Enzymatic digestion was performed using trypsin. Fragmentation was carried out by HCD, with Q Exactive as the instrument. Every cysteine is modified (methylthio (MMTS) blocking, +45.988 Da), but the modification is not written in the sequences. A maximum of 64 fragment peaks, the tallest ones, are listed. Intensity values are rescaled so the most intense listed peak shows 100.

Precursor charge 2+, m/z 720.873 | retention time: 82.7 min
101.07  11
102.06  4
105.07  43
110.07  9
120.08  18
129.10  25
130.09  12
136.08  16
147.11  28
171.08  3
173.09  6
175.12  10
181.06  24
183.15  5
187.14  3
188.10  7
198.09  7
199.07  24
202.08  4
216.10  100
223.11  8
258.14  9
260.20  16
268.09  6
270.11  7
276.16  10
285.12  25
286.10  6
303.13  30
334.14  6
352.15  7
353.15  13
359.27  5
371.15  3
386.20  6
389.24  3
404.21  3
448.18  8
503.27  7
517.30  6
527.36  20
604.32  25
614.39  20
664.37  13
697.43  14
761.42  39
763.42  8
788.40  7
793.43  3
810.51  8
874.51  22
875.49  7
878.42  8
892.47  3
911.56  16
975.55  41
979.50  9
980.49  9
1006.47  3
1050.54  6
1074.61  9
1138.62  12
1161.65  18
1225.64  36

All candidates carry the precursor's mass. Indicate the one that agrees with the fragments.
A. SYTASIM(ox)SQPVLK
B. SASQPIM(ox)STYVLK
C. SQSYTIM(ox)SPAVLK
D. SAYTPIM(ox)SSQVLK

SQSYTIM(ox)SPAVLK, listed as C. Matched b and y ion counts: 4 for A, 3 for B, 12 for C and 3 for D.

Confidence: 0.99
Annotated peaks: 101.07 is imm(Q) | 129.10 is y1-H2O | 130.09 is y1-NH3 | 136.08 is imm(Y) | 147.11 is y1 | 188.10 is a2 | 198.09 is b2-H2O | 199.07 is b2-NH3 | 216.10 is b2 | 260.20 is y2 | 285.12 is b3-H2O | 286.10 is b3-NH3 | 303.13 is b3 | 334.14 is int SYT-H2O | 352.15 is int SYT | 359.27 is y3 | 448.18 is b4-H2O | 527.36 is y5 | 604.32 is y11-H2O^2+ | 614.39 is y6 | 697.43 is y7-CH4SO | 761.42 is y7 | 810.51 is y8-CH4SO | 874.51 is y8 | 911.56 is y9-CH4SO | 975.55 is y9 | 1138.62 is y10 | 1161.65 is y11-CH4SO | 1225.64 is y11